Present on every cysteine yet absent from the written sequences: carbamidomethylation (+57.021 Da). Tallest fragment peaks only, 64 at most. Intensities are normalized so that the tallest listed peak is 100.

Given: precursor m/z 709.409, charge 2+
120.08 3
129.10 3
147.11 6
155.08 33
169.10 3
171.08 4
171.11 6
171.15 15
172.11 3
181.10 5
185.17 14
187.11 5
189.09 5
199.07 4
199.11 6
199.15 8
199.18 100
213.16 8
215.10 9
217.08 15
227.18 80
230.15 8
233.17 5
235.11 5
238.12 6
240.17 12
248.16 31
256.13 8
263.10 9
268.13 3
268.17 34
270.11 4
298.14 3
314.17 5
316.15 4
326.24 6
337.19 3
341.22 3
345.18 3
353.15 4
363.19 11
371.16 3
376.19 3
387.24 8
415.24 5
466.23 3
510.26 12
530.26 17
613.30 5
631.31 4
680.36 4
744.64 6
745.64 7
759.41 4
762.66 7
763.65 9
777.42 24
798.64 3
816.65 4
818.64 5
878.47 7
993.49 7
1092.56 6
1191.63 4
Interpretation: IIVVDTPGLFDTK
Match probability: 50%
Other candidates: ILVVDTPGLFDTK (50%)
Observed mass: 1416.803 Da
Annotated peaks, taking the likeliest candidate: 147.11 y(1), 248.16 y(2), 363.19 y(3), 510.26 y(4), 680.36 y(6), 777.42 y(7), 878.47 y(8), 993.49 y(9), 1092.56 y(10), 1191.63 y(11), 227.18 b(2), 326.24 b(3), 129.10 y(1)-H2O, 230.15 y(2)-H2O, 345.18 y(3)-H2O, 759.41 y(7)-H2O, 199.18 a(2), 155.08 PG internal, 171.11 GL internal, 171.15 VV-CO internal, 181.10 TP-H2O internal, 185.17 IV-CO internal, 187.11 VD-CO internal, 189.09 DT-CO internal, 199.07 DT-H2O internal, 199.11 TP internal, 199.15 VV internal, 213.16 IV internal, 215.10 VD internal, 217.08 DT internal, 235.11 FD-CO internal, 238.12 TPG-H2O internal, 256.13 TPG internal, 263.10 FD internal, 268.17 PGL internal, 298.14 VDT-H2O internal, 314.17 VVD internal, 316.15 VDT internal, 371.16 DTPG internal, 376.19 LFD internal, 415.24 PGLF internal, 530.26 PGLFD internal, 631.31 PGLFDT internal, 120.08 imm F

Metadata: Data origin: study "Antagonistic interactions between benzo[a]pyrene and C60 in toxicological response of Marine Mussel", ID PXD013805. The sample was sourced from Mytilus galloprovincialis. Marine mussels were exposed for 3 days to benzo[a]pyrene, fullerene (nC60) or mixtures of benzo[a]pyrene with 1 mg/L nC60, against a DMSO vehicle control, to study the interaction of the two contaminants. Label-free shotgun proteomics of digestive gland tissue (3 pooled mussels per replicate) was used alongside DNA damage biomarkers and chemical uptake measurements. Sample conditions: material: digestive gland. The proteins had been digested by trypsin. Note that the instrument was LTQ Orbitrap Velos.